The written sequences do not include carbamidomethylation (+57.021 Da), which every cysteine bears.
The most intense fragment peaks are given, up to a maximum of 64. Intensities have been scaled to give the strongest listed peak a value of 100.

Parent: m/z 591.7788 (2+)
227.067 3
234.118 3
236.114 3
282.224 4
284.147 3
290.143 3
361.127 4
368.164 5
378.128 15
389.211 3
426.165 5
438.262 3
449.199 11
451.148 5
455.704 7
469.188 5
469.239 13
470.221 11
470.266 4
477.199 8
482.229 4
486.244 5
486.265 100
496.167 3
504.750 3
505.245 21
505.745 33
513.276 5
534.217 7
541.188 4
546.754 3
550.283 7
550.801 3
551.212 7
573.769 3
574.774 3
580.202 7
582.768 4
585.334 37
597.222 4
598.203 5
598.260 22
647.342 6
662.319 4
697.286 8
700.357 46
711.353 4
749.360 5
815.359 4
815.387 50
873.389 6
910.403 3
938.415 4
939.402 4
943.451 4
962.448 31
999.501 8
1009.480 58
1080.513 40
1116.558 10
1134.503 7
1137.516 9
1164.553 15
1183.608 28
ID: GYFDDVPVDR
Match probability: 90%
Matched intensity: 45%
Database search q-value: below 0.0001
Source protein: ATP synthase subunit alpha (atpA, B2UNX6)
Taxon: Akkermansia muciniphila
Order taken from the database: G1-Y2, D9-R10
Ion assignments:
y4+: 486.265
y7+: 815.387
y6+: 700.357
y5+: 585.334
y8+: 962.448
int FDD: 378.128
y4-NH3+: 469.239
int FDDV: 477.199
b6+: 697.286
b5-H2O+: 580.202
b3+: 368.164
int YFD: 426.165
b5+: 598.203
p-H2O++: 582.768
int YFDD: 541.188
y3+: 389.211
y2+: 290.143

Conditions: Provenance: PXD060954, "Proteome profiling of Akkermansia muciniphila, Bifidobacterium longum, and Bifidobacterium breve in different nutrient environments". Taxonomy: Akkermansia muciniphila ATCC BAA-835. Recorded for this sample: strain: ATCC BAA-835; treatment: monoculture; medium: BHI base medium; material: cell pellet; time: 24 h. Proteins were digested with trypsin. Spectra were acquired on timsTOF Pro.